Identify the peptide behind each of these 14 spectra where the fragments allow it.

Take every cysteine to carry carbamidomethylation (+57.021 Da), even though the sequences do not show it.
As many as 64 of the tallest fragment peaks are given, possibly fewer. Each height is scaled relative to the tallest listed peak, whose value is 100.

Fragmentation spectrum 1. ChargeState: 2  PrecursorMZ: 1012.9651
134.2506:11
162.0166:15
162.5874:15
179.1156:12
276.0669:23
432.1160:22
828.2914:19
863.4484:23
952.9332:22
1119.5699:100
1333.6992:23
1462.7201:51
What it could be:
1. DCSSLEDVQQFLEEAVR [90%]
Theoretical neutral mass: 2023.9157 Da; Bonds covered: 5 of 16
Ion assignments:
b2 276.0669
b4-H2O 432.1160
y7 863.4484
y9 1119.5699
y11 1333.6992
y12 1462.7201

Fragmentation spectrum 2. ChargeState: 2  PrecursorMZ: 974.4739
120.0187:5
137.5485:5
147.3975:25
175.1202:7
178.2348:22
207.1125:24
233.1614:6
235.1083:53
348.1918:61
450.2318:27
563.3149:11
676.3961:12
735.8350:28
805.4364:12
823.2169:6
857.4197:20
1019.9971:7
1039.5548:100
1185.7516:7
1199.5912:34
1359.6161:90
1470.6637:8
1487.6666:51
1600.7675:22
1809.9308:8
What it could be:
1. SFLLQCCPHEILSSTR [99%]
Theoretical neutral mass: 1946.9343 Da; Bonds covered: 11 of 15
Ion assignments:
y1 175.1202
a2 207.1125
b2 235.1083
b3 348.1918
y4 450.2318
y5 563.3149
y6 676.3961
y12-NH3^2 735.8350
y7 805.4364
y14^2 857.4197
y9 1039.5548
y10 1199.5912
y11 1359.6161
y12-NH3 1470.6637
y12 1487.6666
y13 1600.7675

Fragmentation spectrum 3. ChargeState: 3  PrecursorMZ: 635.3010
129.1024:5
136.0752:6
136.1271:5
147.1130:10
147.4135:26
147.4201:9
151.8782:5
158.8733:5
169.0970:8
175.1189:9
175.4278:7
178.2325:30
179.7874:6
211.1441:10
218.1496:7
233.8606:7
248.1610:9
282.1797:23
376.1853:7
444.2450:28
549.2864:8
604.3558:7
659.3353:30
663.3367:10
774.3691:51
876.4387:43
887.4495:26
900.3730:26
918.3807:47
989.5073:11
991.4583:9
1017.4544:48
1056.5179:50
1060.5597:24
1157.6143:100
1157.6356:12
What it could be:
1. DSDERDLSVLDTNPEAK [90%]
Theoretical neutral mass: 1902.8807 Da; Bonds covered: 7 of 16
Ion assignments:
y1-H2O 129.1024
y1 147.1130
y2 218.1496
y4 444.2450
y6 659.3353
y7 774.3691
y8 887.4495
b8-H2O 900.3730
b8 918.3807
b9 1017.4544
y10-NH3 1056.5179

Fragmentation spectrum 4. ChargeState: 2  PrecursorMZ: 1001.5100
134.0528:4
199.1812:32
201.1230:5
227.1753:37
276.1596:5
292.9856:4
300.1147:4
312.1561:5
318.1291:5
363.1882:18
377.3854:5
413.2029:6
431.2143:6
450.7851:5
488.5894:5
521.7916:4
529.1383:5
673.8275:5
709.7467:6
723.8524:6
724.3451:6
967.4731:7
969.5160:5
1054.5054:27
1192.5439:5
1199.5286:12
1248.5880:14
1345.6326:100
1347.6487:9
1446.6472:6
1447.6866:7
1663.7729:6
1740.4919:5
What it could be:
1. ILLSETPGHSFQDLTSEK [90%]
Theoretical neutral mass: 2001.0055 Da; Bonds covered: 7 of 17
Ion assignments:
a2 199.1812
LS internal 201.1230
b2 227.1753
SET internal 318.1291
y3 363.1882
LSET internal 431.2143
y13^2 723.8524
y8 967.4731
y9 1054.5054
y11 1248.5880
y12 1345.6326

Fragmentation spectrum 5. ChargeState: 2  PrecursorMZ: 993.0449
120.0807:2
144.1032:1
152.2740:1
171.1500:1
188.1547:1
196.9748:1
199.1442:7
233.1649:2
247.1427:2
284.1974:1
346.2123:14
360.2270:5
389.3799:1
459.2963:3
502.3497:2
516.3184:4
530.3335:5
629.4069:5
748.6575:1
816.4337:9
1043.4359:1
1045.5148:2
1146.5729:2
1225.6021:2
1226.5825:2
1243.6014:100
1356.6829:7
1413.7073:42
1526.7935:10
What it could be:
1. VVFLLGLPTNDNNSVVQR [90%]
Theoretical neutral mass: 1984.0742 Da; Bonds covered: 7 of 17
Ion assignments:
Imm-F 120.0807
a2 171.1500
b2 199.1442
VF internal 247.1427
LLG internal 284.1974
b3 346.2123
VFL internal 360.2270
b4 459.2963
b6 629.4069
y7 816.4337
y11-H2O 1225.6021
y11-NH3 1226.5825
y11 1243.6014
y12 1356.6829
y13 1413.7073
y14 1526.7935

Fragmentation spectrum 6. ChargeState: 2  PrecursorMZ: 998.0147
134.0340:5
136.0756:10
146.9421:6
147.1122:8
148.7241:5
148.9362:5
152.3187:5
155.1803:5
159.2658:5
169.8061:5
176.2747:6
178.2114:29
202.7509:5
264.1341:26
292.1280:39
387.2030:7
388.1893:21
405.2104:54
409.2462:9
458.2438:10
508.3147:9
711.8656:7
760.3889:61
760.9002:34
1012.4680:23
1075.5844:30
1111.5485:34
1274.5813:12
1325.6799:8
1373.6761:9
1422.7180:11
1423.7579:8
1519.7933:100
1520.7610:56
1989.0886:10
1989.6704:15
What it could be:
1. QYLAPPSYPNQEVVYVK [99%]
Theoretical neutral mass: 1994.0149 Da; Bonds covered: 9 of 16
Ion assignments:
Imm-Y 136.0756
y1 147.1122
a2 264.1341
b2 292.1280
b3-H2O 387.2030
b3-NH3 388.1893
b3 405.2104
y3 409.2462
b4-H2O 458.2438
y4 508.3147
y12^2 711.8656
y13^2 760.3889
y9 1075.5844
y11 1325.6799
y12 1422.7180
y13 1519.7933

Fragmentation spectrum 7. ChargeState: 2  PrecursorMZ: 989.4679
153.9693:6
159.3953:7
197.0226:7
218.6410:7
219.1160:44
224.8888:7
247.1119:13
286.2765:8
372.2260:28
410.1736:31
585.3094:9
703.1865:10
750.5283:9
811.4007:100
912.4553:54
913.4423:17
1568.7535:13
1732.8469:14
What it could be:
1. M(ox)VYNDLNSITPEQYFK [90%]
Theoretical neutral mass: 1976.9190 Da; Bonds covered: 5 of 15
Ion assignments:
a2 219.1160
b2 247.1119
b3 410.1736
y4 585.3094
y6 811.4007
y7 912.4553
y13 1568.7535

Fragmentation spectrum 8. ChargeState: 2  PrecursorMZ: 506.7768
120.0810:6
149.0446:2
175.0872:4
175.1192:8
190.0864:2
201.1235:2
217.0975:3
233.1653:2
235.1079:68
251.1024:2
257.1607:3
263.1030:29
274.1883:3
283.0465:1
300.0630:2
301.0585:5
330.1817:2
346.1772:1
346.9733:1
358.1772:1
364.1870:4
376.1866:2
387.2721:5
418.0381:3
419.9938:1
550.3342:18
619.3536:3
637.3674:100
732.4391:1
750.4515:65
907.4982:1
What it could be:
1. DFISYLVR [99%]
Theoretical neutral mass: 1011.5389 Da; Bonds covered: 6 of 7
Ion assignments:
Imm-F 120.0810
y1 175.1192
IS internal 201.1235
a2 235.1079
SY internal 251.1024
y2-NH3 257.1607
b2 263.1030
y2 274.1883
ISY-H2O internal 346.1772
b3-H2O 358.1772
ISY internal 364.1870
b3 376.1866
y3 387.2721
y4 550.3342
y5-H2O 619.3536
y5 637.3674
y6-H2O 732.4391
y6 750.4515

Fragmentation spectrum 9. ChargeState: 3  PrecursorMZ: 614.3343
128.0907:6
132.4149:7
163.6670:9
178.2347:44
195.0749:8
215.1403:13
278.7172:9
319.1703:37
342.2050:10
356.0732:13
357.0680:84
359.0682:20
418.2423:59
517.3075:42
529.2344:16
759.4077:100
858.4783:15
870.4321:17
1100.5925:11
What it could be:
1. SNNNVLVELVNQVVSGR [99%]
Theoretical neutral mass: 1839.9803 Da; Bonds covered: 8 of 16
Ion assignments:
y3 319.1703
y4 418.2423
y5 517.3075
b5 529.2344
y7 759.4077
y8 858.4783
b8 870.4321
y10 1100.5925

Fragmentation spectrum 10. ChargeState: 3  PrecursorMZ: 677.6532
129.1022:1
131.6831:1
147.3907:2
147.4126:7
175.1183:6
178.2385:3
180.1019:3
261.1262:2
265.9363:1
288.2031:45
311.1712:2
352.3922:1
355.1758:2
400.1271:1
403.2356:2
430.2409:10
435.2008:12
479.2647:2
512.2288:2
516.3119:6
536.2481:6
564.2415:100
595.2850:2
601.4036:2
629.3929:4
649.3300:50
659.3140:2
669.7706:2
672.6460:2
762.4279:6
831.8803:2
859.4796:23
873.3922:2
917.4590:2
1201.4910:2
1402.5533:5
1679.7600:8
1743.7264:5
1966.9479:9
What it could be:
1. IM(ox)NHFSEM(ox)NEHIIDIR [90%]
Theoretical neutral mass: 2029.9350 Da; Bonds covered: 7 of 15
Ion assignments:
y1 175.1183
b2 261.1262
y2 288.2031
b3-CH4SO 311.1712
y3 403.2356
b4 512.2288
y4 516.3119
y5 629.3929
b10-CH4SO 1201.4910
b11 1402.5533
b14 1743.7264

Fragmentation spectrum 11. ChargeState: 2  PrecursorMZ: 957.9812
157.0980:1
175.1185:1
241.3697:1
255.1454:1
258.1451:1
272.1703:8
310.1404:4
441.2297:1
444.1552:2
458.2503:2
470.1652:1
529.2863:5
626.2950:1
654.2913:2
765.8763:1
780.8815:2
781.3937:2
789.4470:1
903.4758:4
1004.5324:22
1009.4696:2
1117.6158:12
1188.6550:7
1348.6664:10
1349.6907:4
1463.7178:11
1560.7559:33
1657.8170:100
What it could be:
1. IGSPPDCAITNFIAWPR [99%]
Theoretical neutral mass: 1913.9458 Da; Bonds covered: 13 of 16
Ion assignments:
y1 175.1185
y2-NH3 255.1454
b3 258.1451
y2 272.1703
PPD internal 310.1404
y3-NH3 441.2297
PDCA internal 444.1552
y3 458.2503
y4 529.2863
PPDCAI internal 654.2913
y13^2 780.8815
y6 789.4470
y7 903.4758
y8 1004.5324
y9 1117.6158
y10 1188.6550
y11 1348.6664
y12 1463.7178
y13 1560.7559
y14 1657.8170

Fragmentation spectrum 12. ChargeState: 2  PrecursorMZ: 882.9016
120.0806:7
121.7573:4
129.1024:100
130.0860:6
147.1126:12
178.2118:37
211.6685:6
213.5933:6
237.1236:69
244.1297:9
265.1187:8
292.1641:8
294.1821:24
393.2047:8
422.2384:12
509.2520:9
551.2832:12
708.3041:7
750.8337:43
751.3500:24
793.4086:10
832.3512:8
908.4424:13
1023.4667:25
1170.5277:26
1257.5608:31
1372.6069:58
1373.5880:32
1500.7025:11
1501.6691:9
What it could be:
1. TYKDSFDDELEQFK [99%]
Theoretical neutral mass: 1763.7890 Da; Bonds covered: 11 of 13
Ion assignments:
Imm-F 120.0806
y1-H2O 129.1024
y1-NH3 130.0860
y1 147.1126
a2 237.1236
KD internal 244.1297
b2 265.1187
YK internal 292.1641
y2 294.1821
y3 422.2384
y4 551.2832
y12^2 750.8337
y6 793.4086
y7 908.4424
y8 1023.4667
y9 1170.5277
y10 1257.5608
y11 1372.6069
y12 1500.7025

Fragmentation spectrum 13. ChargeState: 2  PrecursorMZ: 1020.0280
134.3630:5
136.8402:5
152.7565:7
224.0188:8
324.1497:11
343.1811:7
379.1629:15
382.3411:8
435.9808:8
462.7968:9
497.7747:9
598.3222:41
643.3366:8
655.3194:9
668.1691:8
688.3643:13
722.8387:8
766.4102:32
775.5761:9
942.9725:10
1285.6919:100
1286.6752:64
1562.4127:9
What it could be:
1. YITNYVPPEPVPAPPEQK [60%]
Ion assignments:
TNY internal 379.1629
y5 598.3222
y12^2 643.3366
b5 655.3194
y7 766.4102
y12 1285.6919

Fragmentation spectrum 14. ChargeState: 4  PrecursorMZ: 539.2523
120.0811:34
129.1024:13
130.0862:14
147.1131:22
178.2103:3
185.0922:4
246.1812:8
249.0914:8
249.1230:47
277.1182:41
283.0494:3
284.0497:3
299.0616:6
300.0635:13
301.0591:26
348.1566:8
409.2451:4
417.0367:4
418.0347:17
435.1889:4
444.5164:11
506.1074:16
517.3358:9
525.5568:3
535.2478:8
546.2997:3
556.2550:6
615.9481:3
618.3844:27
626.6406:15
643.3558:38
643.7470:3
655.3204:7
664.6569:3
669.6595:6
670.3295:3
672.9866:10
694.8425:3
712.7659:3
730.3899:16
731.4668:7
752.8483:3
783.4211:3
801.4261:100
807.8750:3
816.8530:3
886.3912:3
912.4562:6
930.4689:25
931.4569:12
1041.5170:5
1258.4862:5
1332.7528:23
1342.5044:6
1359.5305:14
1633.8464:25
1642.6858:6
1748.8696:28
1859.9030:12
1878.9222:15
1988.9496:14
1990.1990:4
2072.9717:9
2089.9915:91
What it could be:
1. M(ox)EEDGEDNRHGHITSLAVK [99%]
Theoretical neutral mass: 2152.9807 Da; Bonds covered: 10 of 18
Ion assignments:
y1-H2O 129.1024
y1-NH3 130.0862
y1 147.1131
y2 246.1812
a2 249.0914
y5 517.3358
y6 618.3844
y17^3 626.6406
y18^3 669.6595
y7 731.4668
y12 1332.7528
b12-CH4SO 1359.5305
y15 1633.8464
y16 1748.8696
y17-H2O 1859.9030
y18-H2O 1988.9496

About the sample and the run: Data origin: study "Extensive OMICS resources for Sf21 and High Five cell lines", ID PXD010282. Organisms in this study: Spodoptera frugiperda and Trichoplusia ni. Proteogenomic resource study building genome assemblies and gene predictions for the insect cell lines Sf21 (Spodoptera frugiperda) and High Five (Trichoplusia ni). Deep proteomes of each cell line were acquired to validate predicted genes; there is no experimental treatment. Digested with trypsin. The peak lists were processed by MaxQuant, which moves fragments of known charge to their 1+ m/z.